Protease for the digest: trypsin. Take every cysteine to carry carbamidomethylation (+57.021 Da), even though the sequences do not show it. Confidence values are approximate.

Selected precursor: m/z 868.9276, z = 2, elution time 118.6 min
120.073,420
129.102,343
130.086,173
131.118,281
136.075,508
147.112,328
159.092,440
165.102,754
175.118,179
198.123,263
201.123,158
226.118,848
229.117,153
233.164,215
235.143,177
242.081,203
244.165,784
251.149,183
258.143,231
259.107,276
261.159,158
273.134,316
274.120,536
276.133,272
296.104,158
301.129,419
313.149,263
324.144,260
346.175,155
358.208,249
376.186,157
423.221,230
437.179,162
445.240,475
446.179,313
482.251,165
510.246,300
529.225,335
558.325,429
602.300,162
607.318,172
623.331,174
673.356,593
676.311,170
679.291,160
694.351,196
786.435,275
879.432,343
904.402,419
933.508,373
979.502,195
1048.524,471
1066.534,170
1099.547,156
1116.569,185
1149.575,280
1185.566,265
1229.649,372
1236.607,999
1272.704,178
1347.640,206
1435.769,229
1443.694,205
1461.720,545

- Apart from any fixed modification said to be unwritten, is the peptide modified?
  No, nothing to report.

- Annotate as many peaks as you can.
  129.102 y1-H2O, 130.086 y1-NH3, 147.112 y1, 244.165 y2, 259.107 b2-NH3, 276.133 b2, 313.149 internal PQS, 358.208 y3, 376.186 internal DFL, 445.240 y4, 529.225 internal PQSTD, 558.325 y5, 673.356 y6, 786.435 y7, 933.508 y8, 1048.524 y9, 1149.575 y10, 1236.607 y11, 1347.640 y12-NH3, 1461.720 y13

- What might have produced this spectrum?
  * FQPQSTDFLDISNPK (0.99)

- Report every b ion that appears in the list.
  b2.

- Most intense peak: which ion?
  Peak m/z 1236.607 -> y11: the last 11 residues (STDFLDISNPK), charge 1+.